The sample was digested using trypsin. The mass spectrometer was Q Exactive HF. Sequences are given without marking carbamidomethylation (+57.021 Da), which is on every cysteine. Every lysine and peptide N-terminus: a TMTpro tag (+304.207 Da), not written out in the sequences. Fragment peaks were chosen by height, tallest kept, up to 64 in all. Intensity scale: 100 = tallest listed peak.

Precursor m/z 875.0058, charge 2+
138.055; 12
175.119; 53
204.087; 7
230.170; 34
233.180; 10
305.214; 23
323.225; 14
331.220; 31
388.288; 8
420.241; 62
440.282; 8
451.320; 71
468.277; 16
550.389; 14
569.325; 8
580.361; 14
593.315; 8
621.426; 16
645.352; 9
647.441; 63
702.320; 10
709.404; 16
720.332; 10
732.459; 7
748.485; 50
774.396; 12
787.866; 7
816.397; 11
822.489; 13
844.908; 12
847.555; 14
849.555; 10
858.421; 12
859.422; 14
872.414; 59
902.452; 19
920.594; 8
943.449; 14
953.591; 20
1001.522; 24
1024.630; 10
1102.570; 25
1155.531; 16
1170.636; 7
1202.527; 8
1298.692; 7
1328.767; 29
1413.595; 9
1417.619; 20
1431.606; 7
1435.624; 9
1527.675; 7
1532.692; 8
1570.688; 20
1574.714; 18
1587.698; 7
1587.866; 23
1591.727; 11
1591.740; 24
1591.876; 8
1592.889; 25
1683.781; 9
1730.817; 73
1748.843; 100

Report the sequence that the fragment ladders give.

The precursor ion (m/z 875.0058, charge 2+) has a neutral mass of 1747.997 Da.

The y-ion series, read from the C-terminus, with a start of 19.018 (water plus a proton):
y1 451.320: +432.302 = K(+304.21)
y2 550.389: +99.069 = V
y3 647.441: +97.052 = P
y4 748.485: +101.044 = T
y5 847.555: +99.070 = V
The whole peptide (MH+) lies 901.45 above the last y ion, matching residues not identified by this step

Series: b; read from: N-terminus; start: a proton (1.007):
b1 420.241: +419.234 = D with the terminal +304.21
b3 645.352: +225.111 = a gap that could be P + Q
b4 774.396: +129.044 = E
b5 902.452: +128.056 = Q
b6 1001.522: +99.070 = V
b7 1102.570: +101.048 = T
b9 1298.692: +196.122 = a gap that could be P + V
Beyond the last b ion, up to the whole peptide (MH+, less water): 432.30 = K(+304.21)

That gives D{225.111}EQVTPVK; these steps do not settle the rest.

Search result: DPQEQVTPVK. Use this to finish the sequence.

PQ weighs 225.111, for the gap of 225.111.
Calculated mass 1747.997 Da; observed 1747.997 Da.

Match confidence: confident, 99%
What each peak is: y1 at 451.320 | y2 at 550.389 | y3 at 647.441 | y4 at 748.485 | y5 at 847.555 | b1 at 420.241 | b3 at 645.352 | b4 at 774.396 | b5 at 902.452 | b6 at 1001.522 | b7 at 1102.570 | b9 at 1298.692 | whole tag at 305.214